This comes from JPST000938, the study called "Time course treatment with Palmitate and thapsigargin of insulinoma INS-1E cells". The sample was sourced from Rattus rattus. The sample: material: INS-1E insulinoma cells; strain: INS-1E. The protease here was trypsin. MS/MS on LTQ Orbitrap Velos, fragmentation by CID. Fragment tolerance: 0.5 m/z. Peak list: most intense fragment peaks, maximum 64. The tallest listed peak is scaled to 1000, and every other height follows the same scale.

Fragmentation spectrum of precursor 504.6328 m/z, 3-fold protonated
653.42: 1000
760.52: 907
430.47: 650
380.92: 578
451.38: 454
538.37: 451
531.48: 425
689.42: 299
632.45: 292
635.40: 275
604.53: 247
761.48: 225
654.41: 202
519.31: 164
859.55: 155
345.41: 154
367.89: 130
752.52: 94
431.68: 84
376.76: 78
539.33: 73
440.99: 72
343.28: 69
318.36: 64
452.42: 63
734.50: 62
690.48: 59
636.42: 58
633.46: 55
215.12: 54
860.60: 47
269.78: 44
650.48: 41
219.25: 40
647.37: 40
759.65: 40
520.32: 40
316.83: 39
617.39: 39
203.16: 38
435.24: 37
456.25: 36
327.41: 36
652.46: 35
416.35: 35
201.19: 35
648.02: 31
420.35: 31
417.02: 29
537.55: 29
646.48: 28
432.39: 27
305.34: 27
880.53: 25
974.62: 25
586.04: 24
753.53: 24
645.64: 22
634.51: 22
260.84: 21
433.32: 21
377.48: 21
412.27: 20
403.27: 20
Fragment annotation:
m/z 451.38: y1
m/z 538.37: y2
m/z 653.42: y3
m/z 752.52: y4
m/z 376.76: y4++
m/z 412.27: y5++
m/z 880.53: y6
m/z 440.99: y6++
m/z 420.35: b1
m/z 519.31: b2
m/z 632.45: b3
m/z 689.42: b4
m/z 345.41: b4++
m/z 760.52: b5
m/z 380.92: b5++
m/z 859.55: b6
m/z 430.47: b6++
m/z 974.62: b7
m/z 531.48: b8++
m/z 635.40: y3-H2O
m/z 734.50: y4-H2O
m/z 367.89: y4-H2O++
m/z 604.53: a3
m/z 452.42: y1 M+1
m/z 539.33: y2 M+1
m/z 633.46: b3 M+1
m/z 654.41: y3 M+1
m/z 690.48: b4 M+1
m/z 753.53: y4 M+1
m/z 761.48: b5 M+1
m/z 860.60: b6 M+1
Call: [iTRAQ8plex]-DVIGAVDSK[iTRAQ8plex] [confident]
Modifications: an iTRAQ 8-plex tag on the N-terminus and an iTRAQ 8-plex tag on K9
Chemical formula: C52[13C]14H114N16[15N]2O21
Mass error: -3.3 ppm
Intensity explained: 86%
Bonds covered: 8 of 8
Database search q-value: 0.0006
Protein: A-kinase anchor protein 13 (Akap13, F1M3G7)
Protein positions: 2145-2153
Measured neutral mass: 1510.877 Da
Residues the ladder does not order: none